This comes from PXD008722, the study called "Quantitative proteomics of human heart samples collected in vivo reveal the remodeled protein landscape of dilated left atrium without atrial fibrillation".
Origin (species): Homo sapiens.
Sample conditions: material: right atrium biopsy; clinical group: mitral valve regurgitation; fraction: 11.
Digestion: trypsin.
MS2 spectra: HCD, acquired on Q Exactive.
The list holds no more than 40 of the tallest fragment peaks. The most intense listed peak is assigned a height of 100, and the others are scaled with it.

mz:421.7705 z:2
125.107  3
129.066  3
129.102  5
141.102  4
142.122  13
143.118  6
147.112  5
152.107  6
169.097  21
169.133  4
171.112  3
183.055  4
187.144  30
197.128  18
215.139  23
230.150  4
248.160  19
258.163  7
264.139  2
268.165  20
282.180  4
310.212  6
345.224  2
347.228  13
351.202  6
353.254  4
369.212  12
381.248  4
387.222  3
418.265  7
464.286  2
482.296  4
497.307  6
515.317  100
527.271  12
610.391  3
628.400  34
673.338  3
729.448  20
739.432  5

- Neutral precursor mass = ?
  841.526 Da, from (m/z − 1.00728) × 2.

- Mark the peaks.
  {"515.317": "y5", "628.400": "y6", "187.144": "a2", "215.139": "b2", "169.097": "internal PA", "729.448": "y7", "268.165": "internal PAV", "248.160": "y2", "197.128": "b2-H2O", "347.228": "y3", "369.212": "internal PAVT", "418.265": "y4", "258.163": "y5++", "143.118": "internal AV-CO", "310.212": "b3-H2O", "497.307": "y5-H2O", "129.102": "y1-H2O", "147.112": "y1", "282.180": "internal IPA", "381.248": "internal IPAV", "230.150": "y2-H2O", "141.102": "internal PA-CO", "171.112": "internal AV", "610.391": "y6-H2O"}

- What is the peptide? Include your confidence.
  1. LTIPAVTK (confidence 0.99)

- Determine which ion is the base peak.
  The identity of the m/z 515.317 peak is y5: the last 5 residues (PAVTK), charge 1+.

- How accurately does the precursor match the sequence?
  Taking 421.7709 as the calculated m/z, the error equals -1.0 ppm.

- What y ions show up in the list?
  y1, y2, y3, y4, y5, y6 and y7.